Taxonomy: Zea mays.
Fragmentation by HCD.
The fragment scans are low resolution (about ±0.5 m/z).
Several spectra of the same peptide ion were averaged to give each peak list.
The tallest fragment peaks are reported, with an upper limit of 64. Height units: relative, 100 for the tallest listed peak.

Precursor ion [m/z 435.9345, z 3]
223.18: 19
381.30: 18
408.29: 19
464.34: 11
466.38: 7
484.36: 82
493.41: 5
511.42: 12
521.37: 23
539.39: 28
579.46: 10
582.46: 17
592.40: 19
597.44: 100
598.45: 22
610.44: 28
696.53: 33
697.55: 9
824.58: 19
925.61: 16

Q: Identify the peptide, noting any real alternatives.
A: PVALTGAVLSHIK
Confidence: very strong

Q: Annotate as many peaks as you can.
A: 484.36 y4; 597.44 y5; 696.53 y6; 824.58 y8; 925.61 y9; 381.30 b4; 539.39 b6; 610.44 b7; 466.38 y4-18; 579.46 y5-18; 464.34 b5-18; 521.37 b6-18; 592.40 b7-18; 582.46 a7; 598.45 y5+i; 697.55 y6+i

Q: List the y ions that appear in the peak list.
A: y4, y5, y6, y8 and y9.

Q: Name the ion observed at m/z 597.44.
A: m/z 597.44 = y5; the last 5 residues (LSHIK), charge 1+.

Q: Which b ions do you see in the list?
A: b4, b6 and b7.

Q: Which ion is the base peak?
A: Identity of m/z 597.44: y5 - the last 5 residues (LSHIK), charge 1+.